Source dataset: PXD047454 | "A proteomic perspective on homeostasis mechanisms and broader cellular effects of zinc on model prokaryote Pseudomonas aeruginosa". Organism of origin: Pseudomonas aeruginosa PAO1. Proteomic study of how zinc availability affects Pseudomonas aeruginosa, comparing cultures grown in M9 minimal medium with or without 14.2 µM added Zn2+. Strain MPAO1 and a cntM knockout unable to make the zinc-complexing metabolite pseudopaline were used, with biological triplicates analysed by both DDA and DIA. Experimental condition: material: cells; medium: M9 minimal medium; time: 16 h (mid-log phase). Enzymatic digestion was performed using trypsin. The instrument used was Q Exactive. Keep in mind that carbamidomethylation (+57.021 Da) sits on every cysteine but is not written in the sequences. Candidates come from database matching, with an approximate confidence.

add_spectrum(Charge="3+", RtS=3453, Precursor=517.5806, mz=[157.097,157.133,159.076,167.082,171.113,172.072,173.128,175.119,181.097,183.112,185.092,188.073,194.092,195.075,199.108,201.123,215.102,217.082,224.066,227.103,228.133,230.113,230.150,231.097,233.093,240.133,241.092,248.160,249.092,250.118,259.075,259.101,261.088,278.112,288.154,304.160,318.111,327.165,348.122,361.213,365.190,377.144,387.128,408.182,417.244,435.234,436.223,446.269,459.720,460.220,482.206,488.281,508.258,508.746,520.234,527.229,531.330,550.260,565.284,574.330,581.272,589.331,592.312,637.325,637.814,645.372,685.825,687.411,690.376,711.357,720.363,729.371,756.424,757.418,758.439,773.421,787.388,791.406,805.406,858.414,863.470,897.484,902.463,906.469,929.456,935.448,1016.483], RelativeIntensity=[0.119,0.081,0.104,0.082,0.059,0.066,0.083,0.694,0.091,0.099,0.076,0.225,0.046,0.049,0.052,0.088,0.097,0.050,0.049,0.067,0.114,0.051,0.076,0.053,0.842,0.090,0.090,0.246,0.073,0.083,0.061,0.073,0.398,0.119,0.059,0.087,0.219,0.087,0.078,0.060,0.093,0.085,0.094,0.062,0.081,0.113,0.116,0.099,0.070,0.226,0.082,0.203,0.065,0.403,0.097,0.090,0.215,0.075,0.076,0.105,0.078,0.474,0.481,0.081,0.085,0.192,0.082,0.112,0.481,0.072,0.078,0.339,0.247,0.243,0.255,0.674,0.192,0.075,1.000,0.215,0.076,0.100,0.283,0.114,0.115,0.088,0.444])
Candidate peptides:
#1 YNGSISAEHGVGMTK (99%)
Explained intensity: 27%
Cleavages seen: 9 of 14
Organism: Pseudomonas aeruginosa
Stretches of unproven order: Y1-N2, G3-S4, G10-V11, G12-M13, T14-K15
Annotation: 181.097 [y3-H2O 2+]; 230.150 [y2-H2O]; 241.092 [NGS-H2O internal]; 248.160 [y2]; 250.118 [a2]; 259.101 [NGS internal]; 261.088 [b2-NH3]; 278.112 [b2]; 288.154 [SIS internal]; 318.111 [b3-NH3]; 365.190 [y7 2+]; 436.223 [y4]; 508.746 [y10 2+]; 565.284 [y11 2+]; 592.312 [y6]; 685.825 [y14-NH3 2+]; 711.357 [y7-H2O]; 729.371 [y7]; 858.414 [y8]; 929.456 [y9]; 1016.483 [y10]